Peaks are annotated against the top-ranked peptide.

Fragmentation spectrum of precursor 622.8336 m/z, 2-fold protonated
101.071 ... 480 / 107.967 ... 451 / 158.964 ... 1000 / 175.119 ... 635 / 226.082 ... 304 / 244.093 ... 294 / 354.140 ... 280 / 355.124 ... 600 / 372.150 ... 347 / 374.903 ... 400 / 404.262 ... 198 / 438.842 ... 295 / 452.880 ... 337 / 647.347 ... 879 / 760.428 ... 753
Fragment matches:
ion	m/z
y1 +R	175.119
y3 +TK	404.262
y6 +GAD	647.347
y7 +I	760.428
b2 +QD	244.093
b3 +Q	372.150
b2-H2O	226.082
b3-H2O	354.140
b3-NH3	355.124
a1	101.071
Interpretation: QDQIIGADTKR
Conf.: 0.99
Also possible: nothing close
Theoretical neutral mass: 1243.6521 Da; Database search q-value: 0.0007; Order not fixed by the main ion series: Q1-D2, G6-D8, T9-K10

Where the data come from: The sample analysed here came from Rattus norvegicus. The sample: method: nanoLC-MS/MS, data-dependent acquisition, label-free. The proteins underwent trypsin digestion.